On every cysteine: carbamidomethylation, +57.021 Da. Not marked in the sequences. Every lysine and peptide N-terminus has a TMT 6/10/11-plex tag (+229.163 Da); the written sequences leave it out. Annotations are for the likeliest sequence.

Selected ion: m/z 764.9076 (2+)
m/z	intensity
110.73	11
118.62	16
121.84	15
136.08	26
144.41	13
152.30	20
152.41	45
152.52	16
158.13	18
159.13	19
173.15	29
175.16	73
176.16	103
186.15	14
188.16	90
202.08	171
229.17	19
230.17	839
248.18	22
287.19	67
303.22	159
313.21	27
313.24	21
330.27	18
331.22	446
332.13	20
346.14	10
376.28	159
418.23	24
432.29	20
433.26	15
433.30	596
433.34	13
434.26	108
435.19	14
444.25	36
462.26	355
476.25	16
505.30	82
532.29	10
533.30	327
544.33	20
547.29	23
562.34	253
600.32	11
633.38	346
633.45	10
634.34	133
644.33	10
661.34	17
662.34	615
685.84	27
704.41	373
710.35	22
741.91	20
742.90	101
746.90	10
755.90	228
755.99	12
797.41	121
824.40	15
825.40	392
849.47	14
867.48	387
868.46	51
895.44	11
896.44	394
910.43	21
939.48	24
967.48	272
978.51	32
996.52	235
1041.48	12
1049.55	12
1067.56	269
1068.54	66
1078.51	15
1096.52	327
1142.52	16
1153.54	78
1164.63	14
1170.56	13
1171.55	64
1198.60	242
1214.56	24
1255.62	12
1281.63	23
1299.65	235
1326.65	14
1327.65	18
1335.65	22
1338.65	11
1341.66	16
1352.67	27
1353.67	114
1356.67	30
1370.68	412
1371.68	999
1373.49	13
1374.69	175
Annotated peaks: 230.17: cleaved tag, 662.34: b4, 433.30: y2, 331.22: b1, 896.44: b6, 825.40: b5, 867.48: y6, 704.41: y5, 462.26: b2, 633.38: y4, 1096.52: b8, 533.30: b3, 967.48: b7, 1067.56: y8, 562.34: y3, 1198.60: y9, 996.52: y7, 755.90: parent-18^2, 303.22: a1, 376.28: y1, 634.34: a4, 797.41: a5, 434.26: a2, 505.30: a3, 1153.54: b9, 444.25: b2-18, 978.51: y7-18, 136.08: imm(Y), 939.48: a7, 544.33: y3-18, 332.13: int. MAE, 1078.51: b8-18, 849.47: y6-18, 435.19: int. AEYA, 1049.55: y8-18, 644.33: b4-18
Possible sequences:
  TMAEYAAEGK (prob. 99%)
Formula: C61[13C]8H111N13[15N]2O21S
Precursor mass error: -0.1 ppm
Intensity explained: 69%
Bond coverage: 9 of 9
Measured neutral mass: 1527.801 Da
Order not shown by the fragments: none

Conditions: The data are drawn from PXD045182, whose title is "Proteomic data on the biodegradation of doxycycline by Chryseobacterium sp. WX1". Species sampled: Chryseobacterium sp. P567. Proteins were cut into peptides with trypsin. The peptide ions were fragmented by HCD; the mass spectrometer was Orbitrap Exploris 480.